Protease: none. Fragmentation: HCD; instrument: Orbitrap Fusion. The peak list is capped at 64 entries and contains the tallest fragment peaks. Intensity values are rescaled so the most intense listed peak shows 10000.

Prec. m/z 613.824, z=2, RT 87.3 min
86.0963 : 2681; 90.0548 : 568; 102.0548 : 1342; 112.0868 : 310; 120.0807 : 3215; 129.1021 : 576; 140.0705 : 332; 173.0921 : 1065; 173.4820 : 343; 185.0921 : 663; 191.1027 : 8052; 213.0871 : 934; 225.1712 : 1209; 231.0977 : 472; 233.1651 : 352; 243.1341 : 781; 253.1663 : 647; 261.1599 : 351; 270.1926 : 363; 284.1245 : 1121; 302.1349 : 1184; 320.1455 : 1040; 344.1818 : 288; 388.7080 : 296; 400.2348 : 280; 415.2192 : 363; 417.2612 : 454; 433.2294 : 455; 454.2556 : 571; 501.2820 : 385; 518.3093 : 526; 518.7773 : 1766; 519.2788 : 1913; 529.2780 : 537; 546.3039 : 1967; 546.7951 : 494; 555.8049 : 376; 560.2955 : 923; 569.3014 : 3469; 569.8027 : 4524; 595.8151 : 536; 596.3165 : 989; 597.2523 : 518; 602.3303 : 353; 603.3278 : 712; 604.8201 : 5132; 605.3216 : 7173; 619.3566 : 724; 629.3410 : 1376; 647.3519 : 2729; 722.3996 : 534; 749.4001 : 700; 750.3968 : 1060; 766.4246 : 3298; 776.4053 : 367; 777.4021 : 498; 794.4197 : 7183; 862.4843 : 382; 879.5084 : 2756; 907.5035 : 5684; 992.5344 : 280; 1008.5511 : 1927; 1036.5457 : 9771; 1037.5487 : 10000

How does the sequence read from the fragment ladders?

The 2+ precursor ion, m/z 613.824, has neutral mass 1225.633 Da.

y-ion ladder, read starting at the C-terminus, from H2O plus a proton (19.018):
y1 90.0548: +71.0370 = A
y2 191.1027: +101.0479 = T
y3 320.1455: +129.0428 = E
y4 433.2294: +113.0839 = L/I
Interval from the last y ion to the full peptide (MH+): 793.41 = a gap (residues unknown)

b ladder as read from the N-terminus, with a proton (1.007) as the base:
b2 270.1926: +269.1853 = possibly L/I + R (order not shown)
b3 417.2612: +147.0686 = F
b4 546.3039: +129.0427 = E
b5 647.3519: +101.0480 = T
b6 794.4197: +147.0678 = F
b7 907.5035: +113.0838 = L/I
b8 1036.5457: +129.0422 = E
Going from the last b ion to the whole peptide (MH+ minus water): 172.08 = possibly A + T (order not shown)

Reading, N- to C-terminus: (269.1853 Da)FETFLETA (unresolved stretches are given as masses). Mass does not tell L from I, so L stands for either.

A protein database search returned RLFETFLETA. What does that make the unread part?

269.1853: RL, 269.185 by calculation
Peptide mass: 1225.634 Da (calculated).

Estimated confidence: high, 99%
Annotation: imm(L/I) at 86.0963, y1 at 90.0548, imm(E) at 102.0548, imm(R-NH3) at 112.0868, imm(F) at 120.0807, y2-H2O at 173.0921, y2 at 191.1027, internal ET-H2O at 213.0871, internal ET at 231.0977, internal LF-CO at 233.1651, internal LE at 243.1341, b2-NH3 at 253.1663, internal LF at 261.1599, b2 at 270.1926, y3-H2O at 302.1349, y3 at 320.1455, internal LET at 344.1818, b6-H2O(2+) at 388.7080, b3-NH3 at 400.2348, y4-H2O at 415.2192, b3 at 417.2612, y4 at 433.2294, b7(2+) at 454.2556, a4 at 518.3093, b8(2+) at 518.7773, b8(2+) 13C at 519.2788, b4-NH3 at 529.2780, b4 at 546.3039, b9-H2O(2+) at 560.2955, b9(2+) at 569.3014, b9(2+) 13C at 569.8027, p-H2O(2+) at 604.8201, p-H2O(2+) 13C at 605.3216, a5 at 619.3566, b5-H2O at 629.3410, b5 at 647.3519, a6 at 766.4246, b6-H2O at 776.4053, b6 at 794.4197, a7 at 879.5084, b7 at 907.5035, a8 at 1008.5511, b8 at 1036.5457, b8 13C at 1037.5487